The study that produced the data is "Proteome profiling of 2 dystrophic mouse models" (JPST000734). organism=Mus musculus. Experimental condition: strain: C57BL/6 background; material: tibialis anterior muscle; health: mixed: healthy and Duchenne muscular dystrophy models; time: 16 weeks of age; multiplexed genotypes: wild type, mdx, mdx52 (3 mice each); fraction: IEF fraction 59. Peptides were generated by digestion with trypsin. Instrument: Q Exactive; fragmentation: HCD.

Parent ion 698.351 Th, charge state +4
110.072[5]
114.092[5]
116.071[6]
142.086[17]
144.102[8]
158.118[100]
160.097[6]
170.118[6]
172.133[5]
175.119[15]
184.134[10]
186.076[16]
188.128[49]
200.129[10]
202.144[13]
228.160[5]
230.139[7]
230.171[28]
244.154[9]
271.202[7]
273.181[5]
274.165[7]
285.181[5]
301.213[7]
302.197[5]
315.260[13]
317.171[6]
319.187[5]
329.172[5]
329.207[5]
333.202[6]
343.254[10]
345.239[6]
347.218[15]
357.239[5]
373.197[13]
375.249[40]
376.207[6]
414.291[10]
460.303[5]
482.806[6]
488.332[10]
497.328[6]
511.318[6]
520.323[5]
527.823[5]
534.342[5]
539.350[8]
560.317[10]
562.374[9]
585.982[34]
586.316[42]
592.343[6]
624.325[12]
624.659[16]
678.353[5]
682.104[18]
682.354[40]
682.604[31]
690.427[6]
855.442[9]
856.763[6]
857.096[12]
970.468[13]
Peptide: (+229.16)-IAM(+15.99)EN(+0.98)DDGRTEEEK(+229.16)HSAVQR
Reliability: 0.35
Measured neutral mass: 2789.375 Da
Explained peaks:
y1: 175.119
y5: 560.317
y7^2: 527.823
y8^2: 592.343
y13^3: 585.982
y14^3: 624.325
b1: 343.254
b2: 414.291
b3-CH4SO: 497.328
a1: 315.260
parent-CH4SO^4: 682.354
imm(H): 110.072
cleaved tag: 230.171
y13^3 M+1: 586.316
y14^3 M+1: 624.659
parent-CH4SO^4 M+1: 682.604